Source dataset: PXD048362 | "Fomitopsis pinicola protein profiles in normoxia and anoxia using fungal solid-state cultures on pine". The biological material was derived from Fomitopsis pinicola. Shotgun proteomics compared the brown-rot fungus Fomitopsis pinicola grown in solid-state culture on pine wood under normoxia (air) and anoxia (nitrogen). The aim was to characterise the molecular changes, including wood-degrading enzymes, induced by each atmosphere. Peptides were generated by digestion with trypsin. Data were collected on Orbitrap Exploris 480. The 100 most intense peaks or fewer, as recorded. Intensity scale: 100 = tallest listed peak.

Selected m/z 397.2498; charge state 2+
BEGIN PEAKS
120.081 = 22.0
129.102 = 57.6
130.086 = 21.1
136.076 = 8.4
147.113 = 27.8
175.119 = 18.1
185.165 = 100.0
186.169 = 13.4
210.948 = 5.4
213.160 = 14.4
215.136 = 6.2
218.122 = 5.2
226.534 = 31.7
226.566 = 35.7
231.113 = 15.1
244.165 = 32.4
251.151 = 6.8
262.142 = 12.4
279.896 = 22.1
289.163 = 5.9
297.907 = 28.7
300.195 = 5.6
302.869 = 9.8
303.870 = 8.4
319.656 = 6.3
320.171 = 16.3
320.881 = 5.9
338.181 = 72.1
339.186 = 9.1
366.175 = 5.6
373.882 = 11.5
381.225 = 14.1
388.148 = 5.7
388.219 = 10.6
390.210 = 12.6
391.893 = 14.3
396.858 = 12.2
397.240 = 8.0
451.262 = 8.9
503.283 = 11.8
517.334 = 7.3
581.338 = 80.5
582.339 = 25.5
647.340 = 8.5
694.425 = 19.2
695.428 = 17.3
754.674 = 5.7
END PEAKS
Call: VLSLHPK, 0.99
Modifications: none; Calculated monoisotopic mass: 792.4858 Da; Precursor neutral mass: 792.485 Da; Stretches of unproven order: none
Peak assignments: 129.102 y1-H2O, 130.086 y1-NH3, 147.113 y1, 185.165 a2, 186.169 a2 M+1, 213.160 b2, 244.165 y2, 300.195 b3, 320.171 internal-SLH-H2O, 338.181 internal-SLH, 339.186 internal-SLH M+1, 381.225 y3, 581.338 y5, 582.339 y5 M+1, 694.425 y6, 695.428 y6 M+1